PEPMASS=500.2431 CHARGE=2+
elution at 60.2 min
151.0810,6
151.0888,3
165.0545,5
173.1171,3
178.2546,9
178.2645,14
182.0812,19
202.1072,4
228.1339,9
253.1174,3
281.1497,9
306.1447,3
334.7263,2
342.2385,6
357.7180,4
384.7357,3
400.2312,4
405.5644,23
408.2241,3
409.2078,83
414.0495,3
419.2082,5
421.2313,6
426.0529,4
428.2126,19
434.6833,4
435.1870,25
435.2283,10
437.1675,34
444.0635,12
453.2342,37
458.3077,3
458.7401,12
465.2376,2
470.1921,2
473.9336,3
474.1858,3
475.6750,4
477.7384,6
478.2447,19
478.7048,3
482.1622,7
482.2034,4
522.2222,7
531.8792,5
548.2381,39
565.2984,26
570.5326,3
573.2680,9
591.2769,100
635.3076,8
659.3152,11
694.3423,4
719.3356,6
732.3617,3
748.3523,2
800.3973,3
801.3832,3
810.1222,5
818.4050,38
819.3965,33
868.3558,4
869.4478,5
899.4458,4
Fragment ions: y(1)+ +Y at 182.0812 | y(2)+ +V at 281.1497 | y(4)+ +GA at 409.2078 | y(6)+ +GV at 565.2984 | y(7)+ +E at 694.3423 | b(3)+ +SFA at 306.1447 | b(4)+ +E at 435.1870 | b(6)+ +GV at 591.2769 | b(8)+ +GA at 719.3356 | b(9)+ +V at 818.4050 | b(6)-H2O+ at 573.2680 | b(9)-H2O+ at 800.3973 | internal VGA at 228.1339
Top candidate: SFAEGVGAVY - very strong, 99%
Modified residues: none
Monoisotopic mass: 998.4709 Da
Precursor mass error: +0.7 ppm
Backbone bonds with an ion: 5 of 9
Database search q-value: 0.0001
Protein match: PH domain leucine-rich repeat-containing protein phosphatase 2 (PHLPP2, Q6ZVD8)
Residues: 807-816
Residues the ladder does not order: S1-A3, G5-V6, G7-A8
Probably mixed in: VSM(+15.99)DVSLAY (2+, m/z 500.74): y(2)+ at 253.1174 | y(4)+ at 453.2342 | b(5)+ at 548.2381 | b(7)+ at 748.3523 | b(8)+ at 819.3965

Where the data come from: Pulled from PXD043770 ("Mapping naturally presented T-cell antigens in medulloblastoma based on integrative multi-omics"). Sampled organism(s): Homo sapiens. The sample: material: brain tumor tissue; clinical group: medulloblastoma; extract: HLA class I immunoprecipitation (W6/32). No protease step here; the peptides were measured undigested. Mass spectrometer: Orbitrap Fusion Lumos. Fragmentation method: CID.